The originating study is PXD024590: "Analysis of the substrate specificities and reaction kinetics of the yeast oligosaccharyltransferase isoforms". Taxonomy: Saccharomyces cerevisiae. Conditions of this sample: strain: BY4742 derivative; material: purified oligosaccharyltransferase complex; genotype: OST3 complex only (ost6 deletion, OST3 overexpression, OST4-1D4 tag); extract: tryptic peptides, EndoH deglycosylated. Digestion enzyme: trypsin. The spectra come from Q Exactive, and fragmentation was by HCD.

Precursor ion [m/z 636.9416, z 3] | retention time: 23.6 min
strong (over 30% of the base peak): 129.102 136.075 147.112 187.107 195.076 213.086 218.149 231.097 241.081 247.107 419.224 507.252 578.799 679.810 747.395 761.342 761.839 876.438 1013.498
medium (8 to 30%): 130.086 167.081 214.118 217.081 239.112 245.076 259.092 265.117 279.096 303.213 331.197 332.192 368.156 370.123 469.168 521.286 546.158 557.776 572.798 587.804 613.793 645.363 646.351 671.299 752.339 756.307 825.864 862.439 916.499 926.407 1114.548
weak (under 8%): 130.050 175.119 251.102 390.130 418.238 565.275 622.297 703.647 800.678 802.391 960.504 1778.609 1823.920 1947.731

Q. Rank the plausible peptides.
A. EEEYDETHETNISNAK, 99%

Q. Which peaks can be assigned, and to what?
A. 147.112: y1, 218.149: y2, 332.192: y3, 419.224: y4, 646.351: y6, 747.395: y7, 876.438: y8, 1013.498: y9, 507.252: y9 2+, 1114.548: y10, 557.776: y10 2+, 622.297: y11 2+, 679.810: y12 2+, 761.342: y13 2+, 825.864: y14 2+, 259.092: b2, 129.102: y1-H2O, 130.086: y1-NH3, 671.299: y12-NH3 2+, 752.339: y13-H2O 2+, 241.081: b2-H2O, 370.123: b3-H2O, 231.097: a2, 217.081: int. DE-CO, 239.112: int. TH, 245.076: int. DE, 251.102: int. YD-CO, 279.096: int. YD, 368.156: int. ETH, 136.075: imm Y, 761.839: y13 2+ 13C

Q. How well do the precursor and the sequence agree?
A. The expected m/z is 636.9413, making the error +0.5 ppm.